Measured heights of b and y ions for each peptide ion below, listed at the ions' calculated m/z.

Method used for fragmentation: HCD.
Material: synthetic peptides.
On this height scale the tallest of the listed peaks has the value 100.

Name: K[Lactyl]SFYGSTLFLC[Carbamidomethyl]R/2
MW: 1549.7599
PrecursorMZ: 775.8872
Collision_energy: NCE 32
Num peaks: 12
175.12 47 y(1)
288.16 55 b(2)
435.22 100 b(3)
448.74 3 y(7)²⁺
552.27 2 b(9)²⁺
598.29 4 b(4)
655.31 4 b(5)
675.83 1 y(11)²⁺
688.83 2 b(11)²⁺
742.34 1 b(6)
809.43 1 y(6)
953.49 37 y(8)

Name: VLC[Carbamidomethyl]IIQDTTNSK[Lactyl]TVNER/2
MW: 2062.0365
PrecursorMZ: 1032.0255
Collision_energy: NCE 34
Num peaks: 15
175.12 39 y(1)
213.16 35 b(2)
304.16 9 y(2)
418.20 43 y(3)
517.27 21 y(4)
618.32 41 y(5)
818.44 25 y(6)
905.47 27 y(7)
1019.51 32 y(8)
1120.56 43 y(9)
1221.61 73 y(10)
1336.63 86 y(11)
1464.69 100 y(12)
1577.78 69 y(13)
1690.86 16 y(14)

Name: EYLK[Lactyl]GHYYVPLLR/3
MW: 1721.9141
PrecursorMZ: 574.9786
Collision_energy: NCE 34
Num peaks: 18
175.12 35 y(1)
249.67 18 y(4)²⁺
288.20 8 y(2)
293.11 5 b(2)
401.29 10 y(3)
498.34 100 y(4)
530.80 14 y(8)²⁺
559.31 13 y(9)²⁺
597.41 16 y(5)
659.37 30 y(10)²⁺
715.91 20 y(11)²⁺
760.47 37 y(6)
797.44 3 y(12)²⁺
923.53 49 y(7)
963.46 1 b(7)
1060.59 5 y(8)
1117.62 15 y(9)
1126.52 1 b(8)

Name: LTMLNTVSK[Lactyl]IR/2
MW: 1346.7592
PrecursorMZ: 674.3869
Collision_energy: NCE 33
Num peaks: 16
175.12 24 y(1)
215.14 21 b(2)
288.20 6 y(2)
346.18 12 b(3)
459.26 2 b(4)
488.32 7 y(3)
573.31 4 b(5)
575.35 42 y(4)
674.35 5 b(6)
674.42 34 y(5)
773.42 24 b(7)
775.47 42 y(6)
889.51 100 y(7)
1002.59 54 y(8)
1133.63 38 y(9)
1234.68 9 y(10)

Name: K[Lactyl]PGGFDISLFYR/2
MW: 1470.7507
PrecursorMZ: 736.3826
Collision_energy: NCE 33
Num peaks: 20
175.12 17 y(1)
298.18 18 b(2)
338.18 9 y(2)
355.20 19 b(3)
412.22 7 b(4)
485.25 13 y(3)
559.29 4 b(5)
598.33 9 y(4)
636.32 43 y(11)²⁺
674.31 7 b(6)
685.37 41 y(5)
787.40 2 b(7)
798.45 43 y(6)
874.43 1 b(8)
913.48 32 y(7)
1060.55 18 y(8)
1117.57 33 y(9)
1134.58 1 b(10)
1174.59 100 y(10)
1271.64 79 y(11)

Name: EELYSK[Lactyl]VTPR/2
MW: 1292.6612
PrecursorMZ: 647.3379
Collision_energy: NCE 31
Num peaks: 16
175.12 92 y(1)
259.09 64 b(2)
272.17 68 y(2)
372.18 31 b(3)
373.22 89 y(3)
380.22 7 y(6)²⁺
461.75 11 y(7)²⁺
472.29 45 y(4)
622.27 2 b(5)
672.40 26 y(5)
759.44 100 y(6)
822.39 2 b(6)
921.46 2 b(7)
922.50 79 y(7)
1022.50 1 b(8)
1035.58 36 y(8)

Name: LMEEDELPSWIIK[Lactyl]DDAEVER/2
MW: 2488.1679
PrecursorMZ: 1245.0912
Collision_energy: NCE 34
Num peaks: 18
175.12 49 y(1)
245.13 15 b(2)
304.16 17 y(2)
374.17 15 b(3)
403.23 25 y(3)
503.22 6 b(4)
532.27 9 y(4)
603.31 54 y(5)
618.24 11 b(5)
718.34 41 y(6)
747.29 9 b(6)
833.36 25 y(7)
1033.48 39 y(8)
1146.56 43 y(9)
1259.65 25 y(10)
1445.73 13 y(11)
1532.76 7 y(12)
1629.81 100 y(13)

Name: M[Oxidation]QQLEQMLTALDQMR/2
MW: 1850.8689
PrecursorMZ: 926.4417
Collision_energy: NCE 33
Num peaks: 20
175.12 31 y(1)
276.10 69 b(2)
306.16 10 y(2)
404.16 87 b(3)
434.22 55 y(3)
517.24 22 b(4)
549.24 27 y(4)
646.29 12 b(5)
662.33 23 y(5)
733.37 48 y(6)
774.35 6 b(6)
834.41 75 y(7)
905.39 4 b(7)
947.50 73 y(8)
1078.54 73 y(9)
1190.55 7 b(10)
1206.60 87 y(10)
1335.64 100 y(11)
1448.72 67 y(12)
1576.78 27 y(13)